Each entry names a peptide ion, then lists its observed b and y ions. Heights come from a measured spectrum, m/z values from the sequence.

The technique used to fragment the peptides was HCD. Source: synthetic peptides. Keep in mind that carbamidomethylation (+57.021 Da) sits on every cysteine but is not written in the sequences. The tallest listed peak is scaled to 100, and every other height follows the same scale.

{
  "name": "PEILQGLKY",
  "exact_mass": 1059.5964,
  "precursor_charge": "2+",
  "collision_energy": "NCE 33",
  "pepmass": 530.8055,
  "ms2": {"182.081": [17, "y1"], "227.103": [100, "b2"], "310.176": [40, "y2"], "340.187": [48, "b3"], "423.260": [3, "y3"], "453.271": [15, "b4"], "480.282": [19, "y4"], "581.329": [9, "b5"], "608.340": [14, "y5"], "638.351": [21, "b6"], "721.424": [30, "y6"], "751.435": [10, "b7"], "834.508": [45, "y7"], "879.530": [2, "b8"], "963.551": [34, "y8"]}
}

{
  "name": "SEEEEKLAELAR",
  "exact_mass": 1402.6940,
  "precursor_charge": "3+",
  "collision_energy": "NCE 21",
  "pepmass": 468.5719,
  "ms2": {"175.119": [2, "y1"], "217.082": [32, "b2"], "246.156": [3, "y2"], "280.164": [2, "y5++"], "346.124": [3, "b3"], "359.240": [6, "y3"], "400.753": [2, "y7++"], "423.198": [2, "b7++"], "458.717": [1, "b8++"], "465.274": [7, "y8++"], "475.167": [1, "b4"], "488.283": [11, "y4"], "529.796": [13, "y9++"], "559.320": [9, "y5"], "594.317": [100, "y10++"], "604.210": [2, "b5"], "658.838": [6, "y11++"], "672.404": [3, "y6"], "732.305": [2, "b6"], "845.389": [2, "b7"]}
}

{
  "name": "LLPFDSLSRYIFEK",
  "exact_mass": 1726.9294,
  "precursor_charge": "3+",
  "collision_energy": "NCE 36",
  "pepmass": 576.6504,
  "ms2": {"147.113": [59, "y1"], "227.175": [43, "b2"], "276.155": [31, "y2"], "423.224": [44, "y3"], "471.756": [2, "y7++"], "528.298": [2, "y8++"], "536.308": [7, "y4"], "571.814": [37, "y9++"], "629.327": [67, "y10++"], "699.371": [8, "y5"], "702.862": [100, "y11++"], "751.388": [70, "y12++"], "855.472": [6, "y6"], "942.504": [30, "y7"], "1055.588": [10, "y8"], "1142.620": [32, "y9"], "1257.647": [41, "y10"], "1404.716": [20, "y11"]}
}

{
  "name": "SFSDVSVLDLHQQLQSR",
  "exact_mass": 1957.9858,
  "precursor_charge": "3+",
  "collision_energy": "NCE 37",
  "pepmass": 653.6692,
  "ms2": {"175.119": [23, "y1"], "235.108": [65, "b2"], "262.151": [16, "y2"], "322.140": [5, "b3"], "390.210": [16, "y3"], "437.167": [13, "b4"], "448.738": [45, "y7++"], "503.294": [25, "y4"], "505.281": [24, "y8++"], "562.794": [16, "y9++"], "619.336": [30, "y10++"], "631.352": [48, "y5"], "668.870": [16, "y11++"], "712.386": [33, "y12++"], "759.411": [100, "y6"], "761.920": [10, "y13++"], "862.950": [5, "y15++"], "896.470": [94, "y7"], "1009.554": [64, "y8"], "1124.581": [77, "y9"], "1237.665": [68, "y10"], "1336.733": [14, "y11"], "1423.765": [15, "y12"]}
}

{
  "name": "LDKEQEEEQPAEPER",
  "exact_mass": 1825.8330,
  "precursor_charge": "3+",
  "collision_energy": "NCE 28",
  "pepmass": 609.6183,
  "ms2": {"175.119": [3, "y1"], "229.118": [5, "b2"], "349.677": [53, "y6++"], "357.213": [1, "b3"], "372.182": [1, "b6++"], "401.214": [24, "y3"], "436.703": [4, "b7++"], "486.256": [3, "b4"], "501.225": [10, "b8++"], "530.257": [12, "y4"], "565.254": [9, "b9++"], "601.294": [15, "y5"], "614.314": [6, "b5"], "698.347": [100, "y6"], "743.357": [6, "b6"], "799.868": [2, "y13++"], "826.405": [5, "y7"], "857.382": [2, "y14++"], "872.400": [7, "b7"], "955.448": [2, "y8"], "1001.442": [8, "b8"], "1129.501": [7, "b9"]}
}

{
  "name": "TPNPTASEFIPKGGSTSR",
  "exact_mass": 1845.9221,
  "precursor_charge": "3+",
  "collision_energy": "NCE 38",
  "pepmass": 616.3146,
  "ms2": {"175.119": [5, "y1"], "199.108": [18, "b2"], "262.151": [1, "y2"], "313.151": [3, "b3"], "346.688": [6, "y7++"], "395.214": [17, "y8++"], "451.756": [2, "y9++"], "507.252": [3, "y5"], "511.251": [1, "b5"], "525.291": [2, "y10++"], "564.274": [38, "y6"], "668.846": [3, "y13++"], "692.369": [12, "y7"], "719.370": [5, "y14++"], "767.897": [5, "y15++"], "789.421": [100, "y8"], "798.363": [5, "b8"], "902.505": [9, "y9"], "945.431": [2, "b9"], "1049.574": [8, "y10"], "1178.616": [4, "y11"], "1265.648": [5, "y12"], "1336.686": [4, "y13"], "1437.733": [1, "y14"]}
}

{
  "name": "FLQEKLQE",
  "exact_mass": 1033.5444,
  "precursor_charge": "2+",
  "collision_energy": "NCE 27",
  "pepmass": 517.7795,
  "ms2": {"148.060": [28, "y1"], "261.160": [48, "b2"], "276.119": [9, "y2"], "387.703": [14, "y6++"], "389.218": [14, "b3"], "517.298": [20, "y4"], "646.341": [42, "y5"], "759.440": [11, "b6"], "774.399": [100, "y6"], "887.483": [34, "y7"]}
}

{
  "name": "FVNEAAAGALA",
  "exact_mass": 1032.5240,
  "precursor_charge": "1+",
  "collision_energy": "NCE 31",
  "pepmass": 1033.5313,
  "ms2": {"247.144": [39, "b2"], "361.187": [87, "b3"], "490.230": [68, "b4"], "561.267": [100, "b5"], "632.304": [78, "b6"], "703.341": [27, "b7"], "760.362": [98, "b8"], "831.400": [92, "b9"]}
}

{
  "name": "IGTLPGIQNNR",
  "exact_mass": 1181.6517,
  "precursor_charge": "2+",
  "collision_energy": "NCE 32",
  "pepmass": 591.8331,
  "ms2": {"171.113": [6, "b2"], "175.119": [1, "y1"], "272.160": [30, "b3"], "385.245": [1, "b4"], "399.714": [47, "y7++"], "403.205": [3, "y3"], "456.257": [4, "y8++"], "531.263": [6, "y4"], "644.347": [3, "y5"], "701.369": [10, "y6"], "798.422": [100, "y7"], "911.506": [3, "y8"], "1012.553": [1, "y9"], "1069.575": [4, "y10"]}
}